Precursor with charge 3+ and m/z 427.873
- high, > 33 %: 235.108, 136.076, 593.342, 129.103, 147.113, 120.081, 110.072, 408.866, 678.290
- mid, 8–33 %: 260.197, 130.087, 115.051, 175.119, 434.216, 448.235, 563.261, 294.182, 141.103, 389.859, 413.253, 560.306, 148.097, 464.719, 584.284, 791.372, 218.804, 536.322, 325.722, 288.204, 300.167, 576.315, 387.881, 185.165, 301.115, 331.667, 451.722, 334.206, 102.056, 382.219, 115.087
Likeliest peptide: [Gln->pyro-Glu]-QK[GG]HLDDC[Carbamidomethyl]LR, almost certain, 99%
Molecular formula: C52H84N18O18S
Calculated mass: 1280.5932 Da
Share of listed intensity explained: 18%
Cleavages seen: 7 of 8
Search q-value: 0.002
Protein match: Calmodulin-lysine N-methyltransferase (CAMKMT, Q7Z624)
Position in protein: 50-58
Organism: Homo sapiens
Observed mass: 1280.597 Da
Order not shown by the fragments: Q1-K2
Interpreted peaks: 110.072 -> imm H | 175.119 -> y1+ | 288.204 -> y2+ | 448.235 -> y3+ | 464.719 -> y7++ | 563.261 -> y4+ | 678.290 -> y5+ | 791.372 -> y6+

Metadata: The sample was obtained from Homo sapiens. Conditions of this sample: strain: U2OS; material: cells; treatment: MG132 (proteasome inhibitor); dose: 10 µM; time: 4 h; medium: DMEM with 10% fetal bovine serum; extract: diGly (K-ε-GG) antibody enrichment; fraction: pool P2. Proteins were subjected to digestion with trypsin. Fragmentation by HCD; spectra measured on Q Exactive.